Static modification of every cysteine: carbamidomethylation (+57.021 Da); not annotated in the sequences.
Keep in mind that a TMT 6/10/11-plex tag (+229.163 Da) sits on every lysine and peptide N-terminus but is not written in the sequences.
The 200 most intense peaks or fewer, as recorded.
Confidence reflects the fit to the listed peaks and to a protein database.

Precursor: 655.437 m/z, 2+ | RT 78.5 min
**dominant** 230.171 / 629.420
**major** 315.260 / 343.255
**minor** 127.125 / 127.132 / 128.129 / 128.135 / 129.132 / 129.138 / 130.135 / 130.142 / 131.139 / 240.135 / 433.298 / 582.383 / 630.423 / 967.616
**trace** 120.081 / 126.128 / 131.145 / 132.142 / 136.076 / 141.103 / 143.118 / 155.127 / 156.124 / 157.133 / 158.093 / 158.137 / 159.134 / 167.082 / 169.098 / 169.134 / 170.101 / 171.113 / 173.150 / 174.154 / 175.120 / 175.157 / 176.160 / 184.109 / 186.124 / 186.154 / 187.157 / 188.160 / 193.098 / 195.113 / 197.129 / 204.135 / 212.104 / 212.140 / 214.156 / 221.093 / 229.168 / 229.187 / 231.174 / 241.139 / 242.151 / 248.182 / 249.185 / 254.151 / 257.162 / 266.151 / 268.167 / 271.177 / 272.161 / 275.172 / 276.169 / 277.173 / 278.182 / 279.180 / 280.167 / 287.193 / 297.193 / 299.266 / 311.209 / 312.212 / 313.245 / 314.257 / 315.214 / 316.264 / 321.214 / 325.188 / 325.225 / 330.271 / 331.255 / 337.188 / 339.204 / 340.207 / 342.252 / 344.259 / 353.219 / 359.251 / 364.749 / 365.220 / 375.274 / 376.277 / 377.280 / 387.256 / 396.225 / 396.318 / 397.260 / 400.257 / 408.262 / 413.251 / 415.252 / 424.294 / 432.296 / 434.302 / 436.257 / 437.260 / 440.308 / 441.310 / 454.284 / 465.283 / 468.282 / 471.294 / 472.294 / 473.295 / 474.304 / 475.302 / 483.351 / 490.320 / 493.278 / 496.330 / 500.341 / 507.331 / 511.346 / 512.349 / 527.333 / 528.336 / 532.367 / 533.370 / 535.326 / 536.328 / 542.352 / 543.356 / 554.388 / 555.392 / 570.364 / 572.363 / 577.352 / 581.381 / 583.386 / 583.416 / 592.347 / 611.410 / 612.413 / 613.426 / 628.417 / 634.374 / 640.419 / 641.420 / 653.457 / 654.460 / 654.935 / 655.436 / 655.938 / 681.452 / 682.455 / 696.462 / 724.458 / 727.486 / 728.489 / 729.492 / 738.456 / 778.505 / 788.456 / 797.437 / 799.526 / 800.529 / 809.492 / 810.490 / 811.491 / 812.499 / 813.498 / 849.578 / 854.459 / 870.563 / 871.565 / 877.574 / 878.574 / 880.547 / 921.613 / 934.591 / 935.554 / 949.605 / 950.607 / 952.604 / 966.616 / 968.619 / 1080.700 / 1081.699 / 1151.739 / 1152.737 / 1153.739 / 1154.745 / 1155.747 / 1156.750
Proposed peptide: IPAAVPVGK
Assignment confidence: firm
Could also be: nothing close
PTMs: only the fixed ones
Chemical formula: C56[13C]8H110N12[15N]2O14
Cleavages seen: 8 of 8
Protein's organism: Mus musculus
Measured neutral mass: 1308.859 Da
Order not shown by the fragments: none
Fragment assignments: 376.277 = y1 | 433.298 = y2 | 532.367 = y3 | 629.420 = y4 | 315.214 = y4^2 | 728.489 = y5 | 364.749 = y5^2 | 799.526 = y6 | 870.563 = y7 | 967.616 = y8 | 343.255 = b1 | 440.308 = b2 | 511.346 = b3 | 582.383 = b4 | 681.452 = b5 | 778.505 = b6 | 877.574 = b7 | 934.591 = b8 | 359.251 = y1-17 | 611.410 = y4-18 | 315.260 = a1 | 483.351 = a3 | 554.388 = a4 | 653.457 = a5 | 849.578 = a7 | 655.436 = prec^2 | 141.103 = int PA-28 | 143.118 = int AV-28 | 169.098 = int PA | 169.134 = int VP-28 | 171.113 = int AV | 197.129 = int VP | 240.135 = int PAA | 242.151 = int AAV | 254.151 = int PVG | 268.167 = int AVP | 339.204 = int PAAV | 353.219 = int VPVG | 436.257 = int PAAVP | 535.326 = int PAAVPV | 230.171 = tag ion | 126.128 = tag reporter | 127.125 = tag reporter | 127.132 = tag reporter | 128.129 = tag reporter | 128.135 = tag reporter | 129.132 = tag reporter | 129.138 = tag reporter | 130.135 = tag reporter | 130.142 = tag reporter | 131.139 = tag reporter | 131.145 = tag reporter | 132.142 = tag reporter 13C | 170.101 = int PA 13C | 231.174 = tag ion 13C | 241.139 = int PAA 13C | 316.264 = a1 13C | 340.207 = int PAAV 13C | 344.259 = b1 13C | 377.280 = y1 13C | 434.302 = y2 13C | 437.260 = int PAAVP 13C | 441.310 = b2 13C | 512.349 = b3 13C | 533.370 = y3 13C | 536.328 = int PAAVPV 13C | 555.392 = a4 13C | 583.386 = b4 13C | 612.413 = y4-18 13C | 630.423 = y4 13C | 654.460 = a5 13C | 655.938 = prec^2 13C | 682.455 = b5 13C | 729.492 = y5 13C | 800.529 = y6 13C | 871.565 = y7 13C | 878.574 = b7 13C | 968.619 = y8 13C
Probably co-isolated: GQILM[Oxidation]PNIGYGSNK (3+, m/z 656.04): 415.252 = b2 | 490.320 = y2 | 528.336 = b3 | 577.352 = y3 | 634.374 = y4 | 641.420 = b4 | 788.456 = b5 | 797.437 = y5 | 854.459 = y6

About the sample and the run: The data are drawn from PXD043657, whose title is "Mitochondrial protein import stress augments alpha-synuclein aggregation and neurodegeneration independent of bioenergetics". The specimen is from Mus musculus. Recorded for this sample: material: spinal cord, Triton X-100 insoluble fraction; extract: 0.5% Triton X-100 insoluble fraction. enzyme=trypsin. The mass spectrometer used for acquisition was Orbitrap Fusion Lumos.